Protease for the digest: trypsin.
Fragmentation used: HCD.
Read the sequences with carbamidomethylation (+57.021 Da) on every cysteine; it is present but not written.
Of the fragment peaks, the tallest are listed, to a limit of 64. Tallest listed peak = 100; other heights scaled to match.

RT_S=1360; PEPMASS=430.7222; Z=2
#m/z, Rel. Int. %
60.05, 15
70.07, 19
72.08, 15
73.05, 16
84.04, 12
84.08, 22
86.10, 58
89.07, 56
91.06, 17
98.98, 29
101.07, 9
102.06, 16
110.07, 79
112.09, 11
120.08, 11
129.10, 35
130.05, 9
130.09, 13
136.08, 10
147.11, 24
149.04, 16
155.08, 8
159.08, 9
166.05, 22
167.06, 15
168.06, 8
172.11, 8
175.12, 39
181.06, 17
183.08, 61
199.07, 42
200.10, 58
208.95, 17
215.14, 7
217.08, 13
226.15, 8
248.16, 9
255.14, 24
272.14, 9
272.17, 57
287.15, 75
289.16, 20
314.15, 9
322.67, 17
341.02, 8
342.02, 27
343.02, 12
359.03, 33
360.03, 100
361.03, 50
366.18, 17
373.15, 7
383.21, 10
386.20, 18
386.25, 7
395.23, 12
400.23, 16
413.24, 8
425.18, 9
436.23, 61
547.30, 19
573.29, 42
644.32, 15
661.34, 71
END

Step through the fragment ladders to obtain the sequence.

The 2+ precursor ion, m/z 430.7222, has neutral mass 859.430 Da.

y series from the C-terminal end, starting value H2O + H+ (19.018):
y1 175.12: +156.10 = R
y2 272.17: +97.05 = P
y3 400.23: +128.06 = Q
y4 547.30: +147.07 = F
y5 661.34: +114.04 = N
Step from the last y ion to MH+: 199.10 = maybe A + Q; order not shown

b ions, from the N-terminus, starting at a proton (1.007):
b2 200.10: +199.09 = maybe A + Q; order not shown
b3 314.15: +114.05 = N

Reading, N- to C-terminus: [199.09]NFQPR (unresolved stretches are given as masses).

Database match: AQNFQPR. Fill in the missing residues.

AQ accounts for the 199.09 gap (calc. 199.096).
Peptide mass: 859.430 Da (calculated).

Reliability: 95%
Explained peaks: 70.07 [immonium P], 84.04 [immonium Q-NH3], 101.07 [immonium Q], 112.09 [immonium R-NH3], 120.08 [immonium F], 172.11 [a(2)], 175.12 [y(1)], 183.08 [b(2)-NH3], 200.10 [b(2)], 255.14 [y(2)-NH3], 272.17 [y(2)], 314.15 [b(3)], 400.23 [y(3)], 547.30 [y(4)], 644.32 [y(5)-NH3], 661.34 [y(5)]